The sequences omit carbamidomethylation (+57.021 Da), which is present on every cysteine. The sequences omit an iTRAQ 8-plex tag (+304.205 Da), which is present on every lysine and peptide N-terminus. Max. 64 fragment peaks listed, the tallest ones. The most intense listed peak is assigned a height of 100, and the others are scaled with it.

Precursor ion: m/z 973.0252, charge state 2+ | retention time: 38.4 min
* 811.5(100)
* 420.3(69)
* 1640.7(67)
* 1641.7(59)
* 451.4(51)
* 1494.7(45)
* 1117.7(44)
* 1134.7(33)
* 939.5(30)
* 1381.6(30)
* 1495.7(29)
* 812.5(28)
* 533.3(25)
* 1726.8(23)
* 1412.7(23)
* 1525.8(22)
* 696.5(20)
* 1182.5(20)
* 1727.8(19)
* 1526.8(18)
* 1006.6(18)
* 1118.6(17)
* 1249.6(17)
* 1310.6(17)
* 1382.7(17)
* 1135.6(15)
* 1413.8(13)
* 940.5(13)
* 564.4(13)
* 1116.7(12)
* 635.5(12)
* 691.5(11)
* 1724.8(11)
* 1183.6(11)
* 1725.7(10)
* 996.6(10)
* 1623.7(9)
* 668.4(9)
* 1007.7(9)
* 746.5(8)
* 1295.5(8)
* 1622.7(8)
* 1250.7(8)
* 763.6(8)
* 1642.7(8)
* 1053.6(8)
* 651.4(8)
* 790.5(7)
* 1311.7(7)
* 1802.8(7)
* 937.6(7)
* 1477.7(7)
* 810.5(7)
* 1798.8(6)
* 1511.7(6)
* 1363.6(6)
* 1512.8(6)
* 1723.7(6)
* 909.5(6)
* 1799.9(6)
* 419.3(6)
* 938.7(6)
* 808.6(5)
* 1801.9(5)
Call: DIYDQGGEQAIK, 99%
Molecular formula: C71[13C]14H137N21[15N]2O28 | Theoretical neutral mass: 1944.0414 Da | Intensity explained: 72% | Bond coverage: 11 of 11 | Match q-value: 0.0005 | Protein match: DnaJ (Hsp40) homolog, subfamily A, member 4 (Dnaja4, Q4QR73) | Protein positions: 220-231 | Neutral mass: 1944.036 Da | Stretches of unproven order: none
Explained peaks:
* 811.5(100) = b4
* 420.3(69) = b1
* 1640.7(67) = n/a
* 1641.7(59) = n/a
* 451.4(51) = y1
* 1494.7(45) = b11
* 1117.7(44) = y8-NH3
* 1134.7(33) = y8
* 939.5(30) = b5
* 1381.6(30) = b10
* 1495.7(29) = b11 13C
* 812.5(28) = b4 13C
* 533.3(25) = b2
* 1726.8(23) = n/a
* 1412.7(23) = y10
* 1525.8(22) = y11
* 696.5(20) = b3
* 1182.5(20) = b8
* 1727.8(19) = n/a
* 1526.8(18) = y11 13C
* 1006.6(18) = y7
* 1118.6(17) = y8-NH3 13C
* 1249.6(17) = y9
* 1310.6(17) = b9
* 1382.7(17) = b10 13C
* 1135.6(15) = y8 13C
* 1413.8(13) = y10 13C
* 940.5(13) = b5 13C
* 564.4(13) = y2
* 1116.7(12) = y8-H2O
* 635.5(12) = y3
* 691.5(11) = n/a
* 1724.8(11) = n/a
* 1183.6(11) = b8 13C
* 1725.7(10) = n/a
* 996.6(10) = b6
* 1623.7(9) = n/a
* 668.4(9) = a3
* 1007.7(9) = y7 13C
* 746.5(8) = y4-NH3
* 1295.5(8) = n/a
* 1622.7(8) = n/a
* 1250.7(8) = y9 13C
* 763.6(8) = y4 or y11^2+
* 1642.7(8) = n/a
* 1053.6(8) = b7
* 651.4(8) = n/a
* 790.5(7) = n/a
* 1311.7(7) = b9 13C
* 1802.8(7) = n/a
* 937.6(7) = n/a
* 1477.7(7) = b11-NH3
* 810.5(7) = n/a
* 1798.8(6) = n/a
* 1511.7(6) = n/a
* 1363.6(6) = b10-H2O
* 1512.8(6) = n/a
* 1723.7(6) = n/a
* 909.5(6) = n/a
* 1799.9(6) = n/a
* 419.3(6) = n/a
* 938.7(6) = n/a
* 808.6(5) = n/a
* 1801.9(5) = n/a

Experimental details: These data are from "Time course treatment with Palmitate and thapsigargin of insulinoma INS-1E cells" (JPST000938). The material is from Rattus rattus. Experimental condition: material: INS-1E insulinoma cells; strain: INS-1E. The proteins underwent trypsin digestion. The instrument was LTQ Orbitrap Velos, and the fragmentation method was CID. Fragment tolerance: 0.5 m/z.